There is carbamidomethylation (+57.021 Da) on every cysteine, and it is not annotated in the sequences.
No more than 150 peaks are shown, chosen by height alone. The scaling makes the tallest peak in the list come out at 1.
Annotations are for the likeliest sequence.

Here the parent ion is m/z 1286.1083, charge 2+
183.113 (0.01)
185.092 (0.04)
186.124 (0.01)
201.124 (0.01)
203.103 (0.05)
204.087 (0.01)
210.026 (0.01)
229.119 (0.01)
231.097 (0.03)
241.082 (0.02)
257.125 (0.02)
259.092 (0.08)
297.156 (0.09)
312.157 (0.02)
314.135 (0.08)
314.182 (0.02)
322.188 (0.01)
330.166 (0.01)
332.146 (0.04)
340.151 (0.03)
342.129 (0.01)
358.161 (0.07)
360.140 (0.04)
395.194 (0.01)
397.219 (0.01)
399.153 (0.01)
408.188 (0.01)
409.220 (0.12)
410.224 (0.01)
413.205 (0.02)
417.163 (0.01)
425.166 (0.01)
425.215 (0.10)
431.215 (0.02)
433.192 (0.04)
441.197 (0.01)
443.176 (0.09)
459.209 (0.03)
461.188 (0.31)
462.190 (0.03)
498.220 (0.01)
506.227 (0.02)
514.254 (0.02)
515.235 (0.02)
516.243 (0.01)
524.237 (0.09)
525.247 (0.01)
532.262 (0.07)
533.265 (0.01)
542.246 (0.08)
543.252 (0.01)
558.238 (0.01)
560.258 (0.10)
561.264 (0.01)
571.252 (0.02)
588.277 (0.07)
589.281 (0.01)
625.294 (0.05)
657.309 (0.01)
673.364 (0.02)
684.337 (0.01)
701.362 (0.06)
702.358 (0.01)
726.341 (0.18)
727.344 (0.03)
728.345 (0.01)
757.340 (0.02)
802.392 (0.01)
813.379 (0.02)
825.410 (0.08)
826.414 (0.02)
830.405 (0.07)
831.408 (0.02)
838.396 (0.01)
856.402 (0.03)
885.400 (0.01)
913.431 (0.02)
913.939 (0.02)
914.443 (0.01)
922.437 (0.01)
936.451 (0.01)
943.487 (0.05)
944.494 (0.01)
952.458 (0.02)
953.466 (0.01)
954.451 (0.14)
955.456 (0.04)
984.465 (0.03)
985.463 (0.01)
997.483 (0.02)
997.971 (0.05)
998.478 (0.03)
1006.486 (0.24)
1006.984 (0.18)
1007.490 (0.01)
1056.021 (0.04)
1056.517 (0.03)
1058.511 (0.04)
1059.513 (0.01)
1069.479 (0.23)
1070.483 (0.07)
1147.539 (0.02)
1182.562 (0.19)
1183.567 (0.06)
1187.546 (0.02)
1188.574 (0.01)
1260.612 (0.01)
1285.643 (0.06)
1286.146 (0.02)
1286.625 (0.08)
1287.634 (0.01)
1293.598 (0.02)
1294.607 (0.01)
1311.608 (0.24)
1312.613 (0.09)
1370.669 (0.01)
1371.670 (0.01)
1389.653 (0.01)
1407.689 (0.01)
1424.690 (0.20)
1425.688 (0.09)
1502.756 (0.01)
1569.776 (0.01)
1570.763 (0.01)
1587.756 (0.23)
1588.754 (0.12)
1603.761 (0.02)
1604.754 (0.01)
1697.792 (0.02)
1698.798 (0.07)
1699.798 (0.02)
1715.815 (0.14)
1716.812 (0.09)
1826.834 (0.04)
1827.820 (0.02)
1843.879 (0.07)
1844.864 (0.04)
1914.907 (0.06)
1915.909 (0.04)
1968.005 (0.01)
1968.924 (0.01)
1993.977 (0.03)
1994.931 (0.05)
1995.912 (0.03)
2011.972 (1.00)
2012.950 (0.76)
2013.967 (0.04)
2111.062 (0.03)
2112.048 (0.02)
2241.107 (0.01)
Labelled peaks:
y2 +FR	322.188
y3 +S	409.220
y5 +TD	625.294
y6 +T	726.341
y7 +V	825.410
y8 +E	954.451
y9 +D	1069.479
y10 +I	1182.562
y11 +E	1311.608
y12 +L	1424.690
y13 +Y	1587.756
y14 +Q	1715.815
y15 +Q	1843.879
y15²⁺	922.437
y16 +A	1914.907
y17 +P	2011.972
y17²⁺	1006.486
y18²⁺ +V	1056.021
b2 +TT	203.103
b3 +E	332.146
b4 +E	461.188
b5 +V	560.258
b6 +P	657.309
b8 +AQ	856.402
b9 +Q	984.465
b11 +YL	1260.612
b12 +E	1389.653
y8-H2O	936.451
y11-H2O	1293.598
y14-H2O	1697.792
y14-NH3	1698.798
y15-NH3	1826.834
y15-H2O²⁺	913.431
y17-NH3	1994.931
y17-H2O²⁺	997.483
y17-NH3²⁺	997.971
b2-H2O	185.092
b3-H2O	314.135
b4-H2O	443.176
b5-H2O	542.246
b8-H2O	838.396
a4	433.192
a5	532.262
internal-VT-H2O	183.113
internal-VT	201.124
internal-EV	229.119
internal-TE	231.097
internal-EE-H2O	241.082
internal-QQ	257.125
internal-EE	259.092
internal-PAQ	297.156
internal-EVT-H2O	312.157
internal-EVT	330.166
internal-EEV-H2O	340.151
internal-TEE-H2O	342.129
internal-EEV	358.161
internal-TEE	360.140
internal-PAQQ	425.215
internal-EVTT	431.215
internal-TEEV	459.209
internal-PAQQY	588.277
internal-PAQQYL	701.362
y3 M+1	410.224
b4 M+1	462.190
a5 M+1	533.265
b5-H2O M+1	543.252
b5 M+1	561.264
internal-PAQQY M+1	589.281
y6 M+1	727.344
y6 M+2	728.345
y7 M+1	826.414
y15-H2O²⁺ M+1	913.939
y15-H2O²⁺ M+2	914.443
y8 M+1	955.456
b9 M+1	985.463
y17-NH3²⁺ M+1	998.478
y17²⁺ M+1	1006.984
y17²⁺ M+2	1007.490
y18²⁺ M+1	1056.517
y9 M+1	1070.483
y10 M+1	1183.567
y11-H2O M+1	1294.607
y11 M+1	1312.613
y12 M+1	1425.688
y13 M+1	1588.754
y14-NH3 M+1	1699.798
y14 M+1	1716.812
y16 M+1	1915.909
Possible sequences:
  TTEEVPAQQYLEIDEVTTDSFR | almost certain
Molecular formula: C111H171N27O43 | Theoretical neutral mass: 2570.2024 Da | Precursor error: -0.1 ppm | Intensity explained: 76% | Bonds covered: 18 of 21 | Source protein: Collagen alpha-1(XIV) chain (COL14A1, Q05707) | Position in protein: 620-641 | Organism: Homo sapiens | Observed mass: 2570.202 Da | Residues the ladder does not order: T18-D19, F21-R22

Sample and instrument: Derived from Homo sapiens. Recorded for this sample: material: lung tissue; clinical group: lung adenocarcinoma tumor; method: nanoLC-MS/MS, Q Exactive Plus, data-dependent, label-free. Fragmentation: HCD.